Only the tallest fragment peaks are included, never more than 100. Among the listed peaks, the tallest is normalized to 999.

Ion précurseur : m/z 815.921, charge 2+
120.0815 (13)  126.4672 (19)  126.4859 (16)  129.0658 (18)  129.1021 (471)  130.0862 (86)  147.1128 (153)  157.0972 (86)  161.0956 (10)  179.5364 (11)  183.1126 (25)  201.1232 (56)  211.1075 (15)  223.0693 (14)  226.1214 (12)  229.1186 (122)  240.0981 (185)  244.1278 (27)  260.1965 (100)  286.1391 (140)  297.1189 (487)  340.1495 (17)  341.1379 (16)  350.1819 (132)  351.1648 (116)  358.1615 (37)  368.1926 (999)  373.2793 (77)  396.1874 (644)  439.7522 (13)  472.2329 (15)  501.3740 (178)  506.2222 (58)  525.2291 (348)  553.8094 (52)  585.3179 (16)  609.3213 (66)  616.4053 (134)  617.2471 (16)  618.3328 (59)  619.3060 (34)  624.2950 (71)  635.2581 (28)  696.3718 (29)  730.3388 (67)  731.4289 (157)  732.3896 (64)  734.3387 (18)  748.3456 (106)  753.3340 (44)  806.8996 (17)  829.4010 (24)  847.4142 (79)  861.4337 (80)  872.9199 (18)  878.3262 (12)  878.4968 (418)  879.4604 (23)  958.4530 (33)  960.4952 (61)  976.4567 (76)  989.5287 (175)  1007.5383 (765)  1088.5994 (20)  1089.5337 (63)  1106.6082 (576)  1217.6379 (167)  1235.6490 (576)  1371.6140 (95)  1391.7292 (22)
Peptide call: [-17.0265]-QQGVEVEFDDKLLK, 99%
Modified residues: cyclisation to pyroglutamate on the N-terminus
Explained intensity: 85%
Bonds covered: 12 of 13
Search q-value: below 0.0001
Organism: Sordaria macrospora
Precursor neutral mass: 1629.827 Da
Stretches of unproven order: Q1-Q2
Marked peaks:
ion	m/z
Imm-F	120.0815
y1-H2O+	129.1021
y1-NH3+	130.0862
y1+	147.1128
int GV	157.0972
int VE-CO	201.1232
int VE-H2O	211.1075
b2-NH3+	223.0693
int VE	229.1186
b2+	240.0981
int DK	244.1278
y2+	260.1965
int GVE	286.1391
b3+	297.1189
int EVE-H2O	340.1495
int EVE	358.1615
a4+	368.1926
y3+	373.2793
b4+	396.1874
y7++	439.7522
y4+	501.3740
int FDDK	506.2222
b5+	525.2291
y9++	553.8094
y10-H2O++	609.3213
y5+	616.4053
y10++	618.3328
b6+	624.2950
y12++	696.3718
y6+	731.4289
b7+	753.3340
y7+	878.4968
y8-H2O+	989.5287
y8+	1007.5383
y9-H2O+	1088.5994
y9+	1106.6082
y10-H2O+	1217.6379
y10+	1235.6490
y12+	1391.7292

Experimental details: Species of origin: Sordaria macrospora. Peptides were generated by digestion with trypsin.